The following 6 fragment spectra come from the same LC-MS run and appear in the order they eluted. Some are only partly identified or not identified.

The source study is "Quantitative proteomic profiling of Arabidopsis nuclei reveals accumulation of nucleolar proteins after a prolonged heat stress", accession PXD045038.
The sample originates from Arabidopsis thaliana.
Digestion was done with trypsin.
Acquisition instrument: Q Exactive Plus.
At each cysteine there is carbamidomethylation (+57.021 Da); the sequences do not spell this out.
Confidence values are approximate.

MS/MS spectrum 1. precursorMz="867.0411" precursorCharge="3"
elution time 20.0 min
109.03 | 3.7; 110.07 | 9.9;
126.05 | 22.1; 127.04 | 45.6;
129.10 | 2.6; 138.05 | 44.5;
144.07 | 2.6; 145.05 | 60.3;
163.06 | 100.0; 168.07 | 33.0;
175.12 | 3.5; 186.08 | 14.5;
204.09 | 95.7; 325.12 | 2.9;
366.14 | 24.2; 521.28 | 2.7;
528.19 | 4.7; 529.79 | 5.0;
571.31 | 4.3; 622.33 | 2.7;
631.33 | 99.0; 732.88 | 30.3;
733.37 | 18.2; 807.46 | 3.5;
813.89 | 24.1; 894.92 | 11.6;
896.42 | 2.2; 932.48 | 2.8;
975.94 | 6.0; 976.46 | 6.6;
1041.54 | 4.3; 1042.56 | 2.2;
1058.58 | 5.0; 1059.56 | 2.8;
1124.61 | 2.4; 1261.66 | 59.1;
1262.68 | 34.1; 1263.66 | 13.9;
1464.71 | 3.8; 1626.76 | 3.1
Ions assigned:
175.12 y1
807.46 y7
138.05 HexNAc fragment oxonium
144.07 HexNAc fragment oxonium
168.07 HexNAc-2H2O oxonium
186.08 HexNAc-H2O oxonium
204.09 HexNAc oxonium
366.14 HexHexNAc oxonium
528.19 Hex2HexNAc oxonium
529.79 Y0(2+)
631.33 Y1(2+)
732.88 Y2(2+)
813.89 Y3(2+)
894.92 Y4(2+)
975.94 Y5(2+)
1058.58 Y0
1261.66 Y1
1464.71 Y2
1626.76 Y3
110.07 H immonium
Potential peptides:
* HN(HexNAc2Hex7)ATLSFIR | 0.90

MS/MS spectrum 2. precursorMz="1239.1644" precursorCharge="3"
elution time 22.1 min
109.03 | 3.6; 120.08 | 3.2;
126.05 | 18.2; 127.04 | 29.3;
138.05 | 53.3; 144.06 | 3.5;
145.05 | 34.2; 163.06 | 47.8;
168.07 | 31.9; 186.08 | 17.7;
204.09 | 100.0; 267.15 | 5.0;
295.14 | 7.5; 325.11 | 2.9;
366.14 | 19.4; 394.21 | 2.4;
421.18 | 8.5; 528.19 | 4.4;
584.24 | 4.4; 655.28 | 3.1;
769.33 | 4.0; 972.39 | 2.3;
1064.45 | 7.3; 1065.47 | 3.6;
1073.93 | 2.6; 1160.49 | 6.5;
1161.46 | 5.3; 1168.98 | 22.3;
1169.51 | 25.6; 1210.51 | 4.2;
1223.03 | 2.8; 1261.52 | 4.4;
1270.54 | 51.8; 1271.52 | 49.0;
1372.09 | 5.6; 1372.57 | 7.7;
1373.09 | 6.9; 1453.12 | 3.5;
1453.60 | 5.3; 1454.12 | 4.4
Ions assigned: -
Potential peptides: unknown

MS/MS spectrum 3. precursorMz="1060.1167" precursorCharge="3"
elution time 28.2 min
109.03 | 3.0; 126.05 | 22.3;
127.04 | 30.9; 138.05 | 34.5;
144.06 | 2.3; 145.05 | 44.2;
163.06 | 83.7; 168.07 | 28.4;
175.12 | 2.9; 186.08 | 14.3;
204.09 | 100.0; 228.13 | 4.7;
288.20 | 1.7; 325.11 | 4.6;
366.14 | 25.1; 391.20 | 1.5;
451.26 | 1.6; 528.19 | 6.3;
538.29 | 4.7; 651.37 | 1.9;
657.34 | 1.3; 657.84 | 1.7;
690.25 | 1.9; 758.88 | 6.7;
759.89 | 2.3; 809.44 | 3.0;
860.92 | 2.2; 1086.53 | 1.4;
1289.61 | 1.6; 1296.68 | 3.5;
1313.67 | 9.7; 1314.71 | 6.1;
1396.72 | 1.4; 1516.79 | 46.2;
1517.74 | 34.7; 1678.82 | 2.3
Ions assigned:
175.12 y1
288.20 y2
451.26 y3
538.29 y4
651.37 y5
809.44 y7
228.13 b2
391.20 b3
138.05 HexNAc fragment oxonium
144.06 HexNAc fragment oxonium
168.07 HexNAc-2H2O oxonium
186.08 HexNAc-H2O oxonium
204.09 HexNAc oxonium
366.14 HexHexNAc oxonium
528.19 Hex2HexNAc oxonium
657.34 Y0(2+)
758.88 Y1(2+)
1313.67 Y0
1516.79 Y1
657.84 Y0(2+) M+1
Potential peptides:
* INYN(HexNAc2Hex9)GTISYLR | 0.90

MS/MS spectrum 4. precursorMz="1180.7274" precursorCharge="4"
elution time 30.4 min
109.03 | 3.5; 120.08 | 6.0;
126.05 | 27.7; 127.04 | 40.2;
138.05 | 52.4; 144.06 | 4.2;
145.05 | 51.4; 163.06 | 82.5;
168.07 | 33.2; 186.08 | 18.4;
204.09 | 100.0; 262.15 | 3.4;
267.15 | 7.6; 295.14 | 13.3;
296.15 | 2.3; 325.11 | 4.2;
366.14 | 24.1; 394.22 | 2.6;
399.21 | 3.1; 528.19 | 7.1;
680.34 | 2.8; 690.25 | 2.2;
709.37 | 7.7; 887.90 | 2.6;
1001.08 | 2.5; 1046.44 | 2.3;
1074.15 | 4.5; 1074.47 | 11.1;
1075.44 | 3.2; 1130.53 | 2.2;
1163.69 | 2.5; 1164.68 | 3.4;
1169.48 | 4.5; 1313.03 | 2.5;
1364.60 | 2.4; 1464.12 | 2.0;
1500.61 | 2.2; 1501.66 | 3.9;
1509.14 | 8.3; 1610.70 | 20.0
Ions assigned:
262.15 y2
399.21 y3
709.37 y6
1130.53 y10
1364.60 y12
887.90 y16(2+)
1169.48 y21(2+)
295.14 b2
394.22 b3
680.34 b6
267.15 a2
138.05 HexNAc fragment oxonium
144.06 HexNAc fragment oxonium
168.07 HexNAc-2H2O oxonium
186.08 HexNAc-H2O oxonium
204.09 HexNAc oxonium
366.14 HexHexNAc oxonium
528.19 Hex2HexNAc oxonium
1509.14 Y0(2+)
1610.70 Y1(2+)
120.08 F immonium
Potential peptides:
* FFVTN(HexNAc2Hex8)ASCCGVGTHDAYGCGFPNVHSR | 0.90

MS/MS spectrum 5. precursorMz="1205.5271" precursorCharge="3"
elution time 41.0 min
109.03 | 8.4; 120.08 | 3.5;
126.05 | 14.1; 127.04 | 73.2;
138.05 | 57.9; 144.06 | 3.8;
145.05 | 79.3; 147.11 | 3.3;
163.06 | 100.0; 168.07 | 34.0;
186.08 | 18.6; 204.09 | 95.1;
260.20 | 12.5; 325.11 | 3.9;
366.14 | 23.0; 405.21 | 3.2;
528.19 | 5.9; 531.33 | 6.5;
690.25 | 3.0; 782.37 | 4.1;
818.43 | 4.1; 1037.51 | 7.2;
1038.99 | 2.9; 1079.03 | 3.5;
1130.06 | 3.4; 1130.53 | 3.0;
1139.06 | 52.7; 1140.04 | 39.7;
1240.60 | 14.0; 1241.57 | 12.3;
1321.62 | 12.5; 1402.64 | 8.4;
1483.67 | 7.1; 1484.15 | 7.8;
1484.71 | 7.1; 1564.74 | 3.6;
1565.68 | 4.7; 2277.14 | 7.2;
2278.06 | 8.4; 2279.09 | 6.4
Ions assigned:
147.11 y1
260.20 y2
531.33 y4
818.43 y7
405.21 b4
782.37 b7
138.05 HexNAc fragment oxonium
144.06 HexNAc fragment oxonium
168.07 HexNAc-2H2O oxonium
186.08 HexNAc-H2O oxonium
204.09 HexNAc oxonium
366.14 HexHexNAc oxonium
528.19 Hex2HexNAc oxonium
1037.51 Y0(2+)
1139.06 Y1(2+)
1240.60 Y2(2+)
1321.62 Y3(2+)
1402.64 Y4(2+)
1483.67 Y5(2+)
2277.14 Y1
120.08 F immonium
Potential peptides:
* FGLSYVDFNN(HexNAc2Hex7)VTADRDLK | 0.90

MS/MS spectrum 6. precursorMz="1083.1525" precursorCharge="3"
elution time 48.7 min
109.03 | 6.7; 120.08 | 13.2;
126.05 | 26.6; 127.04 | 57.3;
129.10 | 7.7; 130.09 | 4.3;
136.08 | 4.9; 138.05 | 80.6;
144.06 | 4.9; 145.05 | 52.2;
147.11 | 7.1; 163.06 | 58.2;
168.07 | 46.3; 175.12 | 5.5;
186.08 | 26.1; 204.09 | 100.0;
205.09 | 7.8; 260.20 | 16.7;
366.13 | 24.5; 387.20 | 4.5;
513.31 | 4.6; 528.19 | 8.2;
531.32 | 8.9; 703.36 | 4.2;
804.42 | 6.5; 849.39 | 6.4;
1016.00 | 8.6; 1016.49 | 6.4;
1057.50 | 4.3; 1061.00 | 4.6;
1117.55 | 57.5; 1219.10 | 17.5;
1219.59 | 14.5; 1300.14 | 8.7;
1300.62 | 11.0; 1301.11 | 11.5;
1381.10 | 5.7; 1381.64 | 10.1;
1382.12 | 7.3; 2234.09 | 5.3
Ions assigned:
147.11 y1
260.20 y2
531.32 y4
703.36 y6
804.42 y7
205.09 b2
129.10 y1-H2O
130.09 y1-NH3
513.31 y4-H2O
387.20 b4-H2O
138.05 HexNAc fragment oxonium
144.06 HexNAc fragment oxonium
168.07 HexNAc-2H2O oxonium
186.08 HexNAc-H2O oxonium
204.09 HexNAc oxonium
366.13 HexHexNAc oxonium
528.19 Hex2HexNAc oxonium
1016.00 Y0(2+)
1117.55 Y1(2+)
2234.09 Y1
120.08 F immonium
136.08 Y immonium
Potential peptides:
* FGLSYVDFAN(HexNAc2Hex5)ITGDRDLK | 0.90